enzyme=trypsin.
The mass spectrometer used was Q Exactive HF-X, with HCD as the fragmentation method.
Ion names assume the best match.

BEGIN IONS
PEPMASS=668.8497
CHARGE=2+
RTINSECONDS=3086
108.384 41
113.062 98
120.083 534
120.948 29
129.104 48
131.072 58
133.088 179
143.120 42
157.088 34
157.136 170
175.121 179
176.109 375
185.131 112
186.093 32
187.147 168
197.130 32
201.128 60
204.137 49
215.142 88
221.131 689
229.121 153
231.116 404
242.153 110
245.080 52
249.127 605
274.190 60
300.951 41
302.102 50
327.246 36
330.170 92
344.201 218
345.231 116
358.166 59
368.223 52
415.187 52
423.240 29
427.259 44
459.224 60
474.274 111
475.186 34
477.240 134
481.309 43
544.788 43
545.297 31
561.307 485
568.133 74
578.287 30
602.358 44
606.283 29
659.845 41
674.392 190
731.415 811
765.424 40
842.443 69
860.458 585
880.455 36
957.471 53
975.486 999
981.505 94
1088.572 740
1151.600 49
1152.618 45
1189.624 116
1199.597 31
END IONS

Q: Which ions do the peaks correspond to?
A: 175.121 y1 +R | 274.190 y2 +V | 345.231 y3 +A | 474.274 y4 +E | 561.307 y5 +S | 674.392 y6 +L | 731.415 y7 +G | 860.458 y8 +E | 975.486 y9 +D | 1088.572 y10 +L | 544.788 y10²⁺ | 1189.624 y11 +T | 249.127 b2 +FT | 477.240 b4 +LD | 606.283 b5 +E | 842.443 y8-H2O | 957.471 y9-H2O | 231.116 b2-H2O | 344.201 b3-H2O | 221.131 a2 | 578.287 a5 | 659.845 precursor-H2O²⁺ | 187.147 internal TL-CO | 197.130 internal TL-H2O | 201.128 internal LS | 215.142 internal TL | 229.121 internal LD | 245.080 internal DE | 302.102 internal DEG | 330.170 internal TLD | 358.166 internal LDE | 415.187 internal LDEG | 120.083 imm. F

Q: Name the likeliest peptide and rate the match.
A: FTLDEGLSEAVR (confidence 99%)

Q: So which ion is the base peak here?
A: What appears at m/z 975.486 is y9, namely the last 9 residues (DEGLSEAVR), charge 1+.

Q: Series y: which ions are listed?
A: y1, y2, y3, y4, y5, y6, y7, y8, y9, y10 and y11.

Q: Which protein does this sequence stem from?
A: Valine--tRNA ligase (valS, A0A7Z8CWU0, Carnobacterium divergens), residues 148 to 159.